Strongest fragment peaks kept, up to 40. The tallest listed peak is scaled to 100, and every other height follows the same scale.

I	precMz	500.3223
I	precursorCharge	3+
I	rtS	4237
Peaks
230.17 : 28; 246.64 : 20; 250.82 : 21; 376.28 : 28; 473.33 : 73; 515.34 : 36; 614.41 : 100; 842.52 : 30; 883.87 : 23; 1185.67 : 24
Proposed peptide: (+229.16)-TALVLDALPK(+229.16)
Probability correct: 0.99
Runners-up: n/a
Theoretical neutral mass: 1497.9536 Da | Precursor mass error: -5.7 ppm | Intensity explained: 77% | Cleavages seen: 5 of 9 | From protein: Flotillin (flot2b, Q6PFT0) | Protein positions: 357-366 | Organism: Danio rerio | Order taken from the database: T1-L3, L5-D6, A7-L8
Peak assignments: 230.17 = tag ion | 376.28 = y1 | 473.33 = y2 | 515.34 = b3 | 614.41 = b4 | 842.52 = b6

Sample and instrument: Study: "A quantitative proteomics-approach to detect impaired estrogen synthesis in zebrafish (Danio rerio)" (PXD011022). Sample source (organism): Danio rerio. Sample conditions: material: testis; time: 21 days exposure. The peptides result from digestion with trypsin. Spectrometer: Q Exactive.